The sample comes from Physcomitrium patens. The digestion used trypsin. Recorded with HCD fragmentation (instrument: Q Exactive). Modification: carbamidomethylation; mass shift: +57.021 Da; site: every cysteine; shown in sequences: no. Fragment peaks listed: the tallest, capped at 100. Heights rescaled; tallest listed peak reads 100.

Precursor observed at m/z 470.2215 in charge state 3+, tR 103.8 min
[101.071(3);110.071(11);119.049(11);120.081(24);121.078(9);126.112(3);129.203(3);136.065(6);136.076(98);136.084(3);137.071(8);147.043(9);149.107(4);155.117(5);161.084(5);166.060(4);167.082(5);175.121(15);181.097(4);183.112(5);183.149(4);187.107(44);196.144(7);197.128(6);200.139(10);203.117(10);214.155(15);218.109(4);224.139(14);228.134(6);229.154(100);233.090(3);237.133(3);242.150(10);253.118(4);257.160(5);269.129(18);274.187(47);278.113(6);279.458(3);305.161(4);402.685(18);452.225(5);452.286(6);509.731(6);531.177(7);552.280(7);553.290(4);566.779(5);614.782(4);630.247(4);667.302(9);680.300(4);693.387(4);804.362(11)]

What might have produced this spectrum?
YNIDVHDYDVR
Assignment confidence: high

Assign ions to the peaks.
  175.121 y1
  274.187 y2
  552.280 y4
  667.302 y5
  804.362 y6
  402.685 y6++
  452.225 y7++
  509.731 y8++
  278.113 b2
  257.160 y2-NH3
  614.782 y10-NH3++
  110.071 immonium H
  136.076 immonium Y

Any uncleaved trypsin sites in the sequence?
No missed cleavages.

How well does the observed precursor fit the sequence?
Calc. m/z 470.2212, error +0.6 ppm.